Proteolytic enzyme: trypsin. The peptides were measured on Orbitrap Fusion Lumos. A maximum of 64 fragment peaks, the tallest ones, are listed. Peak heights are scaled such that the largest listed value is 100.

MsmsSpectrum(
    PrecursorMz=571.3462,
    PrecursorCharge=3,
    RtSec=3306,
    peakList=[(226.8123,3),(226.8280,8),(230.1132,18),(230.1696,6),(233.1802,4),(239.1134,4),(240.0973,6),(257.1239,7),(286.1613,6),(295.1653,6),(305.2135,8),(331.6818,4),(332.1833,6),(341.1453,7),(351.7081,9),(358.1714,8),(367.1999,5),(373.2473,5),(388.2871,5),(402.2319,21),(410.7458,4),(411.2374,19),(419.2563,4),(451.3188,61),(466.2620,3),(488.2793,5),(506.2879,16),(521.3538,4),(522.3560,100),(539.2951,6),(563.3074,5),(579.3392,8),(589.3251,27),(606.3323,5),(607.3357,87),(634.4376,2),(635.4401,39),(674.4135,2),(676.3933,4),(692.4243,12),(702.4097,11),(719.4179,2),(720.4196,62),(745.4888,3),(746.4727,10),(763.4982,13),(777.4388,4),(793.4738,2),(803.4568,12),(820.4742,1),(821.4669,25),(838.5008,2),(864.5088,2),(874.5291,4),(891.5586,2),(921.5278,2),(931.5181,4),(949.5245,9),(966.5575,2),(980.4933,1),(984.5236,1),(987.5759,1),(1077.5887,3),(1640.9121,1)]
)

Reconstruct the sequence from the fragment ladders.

For the precursor at m/z 571.3462 in charge state 3+, the neutral mass is 1711.017 Da.

Reading the y ions from the C-terminus, with water plus a proton (19.018) as the start:
y1 451.3188: +432.3010 = K(+304.21)
y2 522.3560: +71.0372 = A
y3 635.4401: +113.0841 = L/I
y4 763.4982: +128.0581 = Q
y5 891.5586: +128.0604 = Q
Between the last y ion and the whole peptide (MH+): 820.47 = a gap (residues unknown)

b-ion ladder, read starting at the N-terminus, from a single proton (1.007):
b? 419.2563: +418.2490 = maybe N, or G + G, after taking off the terminal +304.21
b? 506.2879: +87.0316 = S
b? 607.3357: +101.0478 = T
b? 720.4196: +113.0839 = L/I
b? 821.4669: +101.0473 = T
b? 949.5245: +128.0576 = Q
b? 1077.5887: +128.0642 = Q
The last b ion falls 616.42 short of MH+ minus water, which corresponds to a gap (residues unknown)

Together the steps give (418.2490 Da)STLTQQLAK(tmtpro), with each open stretch written as its mass. Each L may be isoleucine.

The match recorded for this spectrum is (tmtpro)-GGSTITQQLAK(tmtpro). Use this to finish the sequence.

418.2490: (tmtpro)-GG, 418.250 by calculation
The peptide's calculated mass is 1711.013 Da.

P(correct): 99%
Explained peaks:
* 230.1132 = int TQ
* 257.1239 = int QQ
* 305.2135 = whole tag
* 358.1714 = int TQQ
* 419.2563 = b2
* 451.3188 = y1
* 488.2793 = b3-H2O
* 506.2879 = b3
* 522.3560 = y2
* 579.3392 = a4
* 589.3251 = b4-H2O
* 607.3357 = b4
* 635.4401 = y3
* 692.4243 = a5
* 702.4097 = b5-H2O
* 720.4196 = b5
* 745.4888 = y4-H2O
* 746.4727 = y4-NH3
* 763.4982 = y4
* 793.4738 = a6
* 803.4568 = b6-H2O
* 821.4669 = b6
* 874.5291 = y5-NH3
* 891.5586 = y5
* 921.5278 = a7
* 931.5181 = b7-H2O
* 949.5245 = b7
* 1077.5887 = b8